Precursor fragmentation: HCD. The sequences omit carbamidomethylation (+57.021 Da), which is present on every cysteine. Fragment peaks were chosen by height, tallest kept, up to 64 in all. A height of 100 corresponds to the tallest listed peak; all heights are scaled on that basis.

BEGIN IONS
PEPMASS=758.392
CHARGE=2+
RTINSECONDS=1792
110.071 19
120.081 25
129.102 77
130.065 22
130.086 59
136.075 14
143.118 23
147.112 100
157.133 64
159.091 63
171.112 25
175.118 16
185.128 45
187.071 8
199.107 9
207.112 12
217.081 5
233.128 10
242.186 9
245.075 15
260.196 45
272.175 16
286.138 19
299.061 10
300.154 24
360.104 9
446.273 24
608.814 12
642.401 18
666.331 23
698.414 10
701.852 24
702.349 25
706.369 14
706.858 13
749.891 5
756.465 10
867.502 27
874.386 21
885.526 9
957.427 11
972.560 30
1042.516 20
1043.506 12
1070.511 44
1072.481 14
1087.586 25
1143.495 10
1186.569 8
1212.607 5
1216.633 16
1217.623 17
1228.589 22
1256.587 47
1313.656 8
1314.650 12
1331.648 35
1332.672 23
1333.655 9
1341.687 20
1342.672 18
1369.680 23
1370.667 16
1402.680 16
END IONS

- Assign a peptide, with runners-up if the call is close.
  * LADEDSSRPVWLK 99%

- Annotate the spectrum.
  - 147.112: y1+
- 260.196: y2+
- 446.273: y3+
- 642.401: y5+
- 885.526: y7+
- 972.560: y8+
- 1087.586: y9+
- 1216.633: y10+
- 608.814: y10++
- 1331.648: y11+
- 666.331: y11++
- 1402.680: y12+
- 701.852: y12++
- 185.128: b2+
- 300.154: b3+
- 874.386: b8+
- 1070.511: b10+
- 1256.587: b11+
- 1369.680: b12+
- 129.102: y1-H2O+
- 130.086: y1-NH3+
- 242.186: y2-H2O+
- 1313.656: y11-H2O+
- 1314.650: y11-NH3+
- 157.133: a2+
- 1042.516: a10+
- 1228.589: a11+
- 749.891: precursor-NH3++
- 187.071: int AD
- 217.081: int DE-CO
- 245.075: int DE
- 360.104: int DED
- 159.091: immonium W
- 702.349: y12++ isotope

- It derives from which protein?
  Fatty acid synthase (FASN, P49327), residues 1432 to 1444.

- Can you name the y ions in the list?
  y1, y2, y3, y5, y7, y8, y9, y10, y11 and y12.

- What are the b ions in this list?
  b2, b3, b8, b10, b11 and b12.